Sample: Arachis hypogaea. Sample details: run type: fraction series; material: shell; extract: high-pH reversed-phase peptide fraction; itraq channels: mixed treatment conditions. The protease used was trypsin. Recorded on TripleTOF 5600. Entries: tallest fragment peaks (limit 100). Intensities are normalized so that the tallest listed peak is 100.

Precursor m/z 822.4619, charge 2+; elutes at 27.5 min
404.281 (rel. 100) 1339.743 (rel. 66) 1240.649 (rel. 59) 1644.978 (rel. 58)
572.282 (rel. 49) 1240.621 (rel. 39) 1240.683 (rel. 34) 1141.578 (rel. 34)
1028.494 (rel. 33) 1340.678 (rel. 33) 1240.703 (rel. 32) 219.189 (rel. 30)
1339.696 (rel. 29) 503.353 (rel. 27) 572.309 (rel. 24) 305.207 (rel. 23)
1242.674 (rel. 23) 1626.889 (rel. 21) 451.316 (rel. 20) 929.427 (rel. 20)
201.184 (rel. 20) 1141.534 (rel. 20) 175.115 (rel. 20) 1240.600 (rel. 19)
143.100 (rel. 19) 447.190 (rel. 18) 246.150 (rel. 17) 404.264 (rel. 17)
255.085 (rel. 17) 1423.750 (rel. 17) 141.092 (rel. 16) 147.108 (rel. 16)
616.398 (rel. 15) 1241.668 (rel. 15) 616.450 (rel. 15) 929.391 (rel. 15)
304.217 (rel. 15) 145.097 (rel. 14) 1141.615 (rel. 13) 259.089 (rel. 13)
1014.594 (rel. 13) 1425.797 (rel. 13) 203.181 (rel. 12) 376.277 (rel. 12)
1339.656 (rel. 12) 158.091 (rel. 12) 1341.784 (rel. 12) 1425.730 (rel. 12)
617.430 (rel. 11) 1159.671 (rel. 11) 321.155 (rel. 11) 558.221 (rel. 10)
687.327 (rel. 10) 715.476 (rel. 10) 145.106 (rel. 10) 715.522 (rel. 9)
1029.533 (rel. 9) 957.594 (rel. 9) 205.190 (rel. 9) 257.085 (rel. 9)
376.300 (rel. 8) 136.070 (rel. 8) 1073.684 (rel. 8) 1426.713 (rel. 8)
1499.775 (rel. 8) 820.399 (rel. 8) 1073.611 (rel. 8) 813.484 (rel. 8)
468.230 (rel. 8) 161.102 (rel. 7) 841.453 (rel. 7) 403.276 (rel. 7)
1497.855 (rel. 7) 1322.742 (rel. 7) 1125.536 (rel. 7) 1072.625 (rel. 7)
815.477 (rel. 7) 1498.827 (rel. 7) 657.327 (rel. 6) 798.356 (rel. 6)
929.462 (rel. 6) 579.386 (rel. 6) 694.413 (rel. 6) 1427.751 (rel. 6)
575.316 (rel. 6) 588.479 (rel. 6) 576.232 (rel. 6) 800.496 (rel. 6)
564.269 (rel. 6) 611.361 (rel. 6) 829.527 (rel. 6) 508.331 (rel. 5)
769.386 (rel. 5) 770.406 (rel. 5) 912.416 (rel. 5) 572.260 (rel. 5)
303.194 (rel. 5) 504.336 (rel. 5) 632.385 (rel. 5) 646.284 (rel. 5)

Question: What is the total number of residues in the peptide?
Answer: The peptide has 11 residues.

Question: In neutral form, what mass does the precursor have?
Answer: 1642.909 Da [(m/z − 1.00728) × 2].

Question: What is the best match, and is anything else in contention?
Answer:
1. (itraq8)-VVLVNQDSFYR (99%)

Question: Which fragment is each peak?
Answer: b1 at 404.281 | y4 at 572.282 | y10 at 1240.621 | y9 at 1141.578 | y8 at 1028.494 | b2 at 503.353 | y7 at 929.427 | y1-NH3 at 158.091 | b8 at 1159.671 | y2-NH3 at 321.155 | b6 at 957.594 | y3-NH3 at 468.230 | b7 at 1072.625 | y6-NH3 at 798.356

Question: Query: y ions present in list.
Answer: y4, y7, y8, y9 and y10.

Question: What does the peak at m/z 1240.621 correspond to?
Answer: That's y10 at m/z 1240.621, in other words the last 10 residues (VLVNQDSFYR), charge 1+.

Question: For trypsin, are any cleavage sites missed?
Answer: Missed cleavages: none.